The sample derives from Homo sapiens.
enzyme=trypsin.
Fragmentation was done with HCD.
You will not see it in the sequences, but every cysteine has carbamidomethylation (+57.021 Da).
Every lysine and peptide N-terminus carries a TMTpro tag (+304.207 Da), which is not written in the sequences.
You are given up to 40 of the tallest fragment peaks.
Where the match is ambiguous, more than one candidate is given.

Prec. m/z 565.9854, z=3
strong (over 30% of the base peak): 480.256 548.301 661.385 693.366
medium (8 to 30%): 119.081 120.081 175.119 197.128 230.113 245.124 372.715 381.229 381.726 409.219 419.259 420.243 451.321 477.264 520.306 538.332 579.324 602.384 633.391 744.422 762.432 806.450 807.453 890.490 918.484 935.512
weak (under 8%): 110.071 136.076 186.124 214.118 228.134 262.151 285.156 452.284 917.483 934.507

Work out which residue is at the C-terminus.
Arginine (R)

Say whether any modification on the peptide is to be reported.
No, none.

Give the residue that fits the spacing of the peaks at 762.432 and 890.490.
For a gap of 128.058, the match is glutamine (Q), with residue mass 128.059.

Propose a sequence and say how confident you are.
DGALTQLNVAFSR
How sure: almost certain

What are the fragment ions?
548.301 -> b3 | 661.385 -> b4 | 693.366 -> y6 | 480.256 -> y4 | 520.306 -> a3 | 806.450 -> y7 | 477.264 -> b2 | 175.119 -> y1 | 579.324 -> y5 | 120.081 -> imm. F | 744.422 -> b5-18 | 230.113 -> int TQ | 409.219 -> y3 | 245.124 -> y2-17 | 890.490 -> b6 | 762.432 -> b5 | 633.391 -> a4 | 420.243 -> b1 | 934.507 -> y8 | 186.124 -> int NV-28 | 228.134 -> int LN | 214.118 -> int NV | 917.483 -> y8-17 | 262.151 -> y2 | 285.156 -> int NVA

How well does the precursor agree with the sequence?
The deviation from the calculated m/z of 565.9832 is +4.0 ppm.